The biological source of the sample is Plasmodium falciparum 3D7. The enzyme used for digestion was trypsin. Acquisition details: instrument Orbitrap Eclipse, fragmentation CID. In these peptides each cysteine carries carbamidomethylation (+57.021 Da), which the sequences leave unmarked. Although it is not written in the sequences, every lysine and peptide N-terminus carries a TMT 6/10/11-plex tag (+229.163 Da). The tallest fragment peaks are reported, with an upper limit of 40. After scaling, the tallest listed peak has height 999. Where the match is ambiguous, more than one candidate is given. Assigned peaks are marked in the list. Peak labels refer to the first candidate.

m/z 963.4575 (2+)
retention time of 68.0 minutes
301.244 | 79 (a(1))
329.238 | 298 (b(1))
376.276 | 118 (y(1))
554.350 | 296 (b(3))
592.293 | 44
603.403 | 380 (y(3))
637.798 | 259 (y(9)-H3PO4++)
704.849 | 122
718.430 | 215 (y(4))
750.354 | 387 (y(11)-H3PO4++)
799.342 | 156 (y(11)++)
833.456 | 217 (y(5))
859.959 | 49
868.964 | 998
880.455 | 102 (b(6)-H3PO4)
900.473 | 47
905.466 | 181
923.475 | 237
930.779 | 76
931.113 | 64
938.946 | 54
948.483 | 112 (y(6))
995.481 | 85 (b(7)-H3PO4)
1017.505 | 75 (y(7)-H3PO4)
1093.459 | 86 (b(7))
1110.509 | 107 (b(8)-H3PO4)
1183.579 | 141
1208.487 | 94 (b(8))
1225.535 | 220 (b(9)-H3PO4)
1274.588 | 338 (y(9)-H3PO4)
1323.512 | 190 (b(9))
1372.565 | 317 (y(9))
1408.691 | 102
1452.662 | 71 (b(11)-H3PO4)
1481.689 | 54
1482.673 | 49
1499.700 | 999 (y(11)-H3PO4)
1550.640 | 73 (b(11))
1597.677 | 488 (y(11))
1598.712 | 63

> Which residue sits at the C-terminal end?
Lysine, K.

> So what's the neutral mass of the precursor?
1924.900 Da, from (m/z − 1.00728) × 2.

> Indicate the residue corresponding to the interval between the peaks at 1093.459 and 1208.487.
Taking the difference yields 115.028, in agreement with aspartate (D), residue mass 115.027.

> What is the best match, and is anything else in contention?
#1 VPQPCS(ph)DDDNIK (secure, 99%)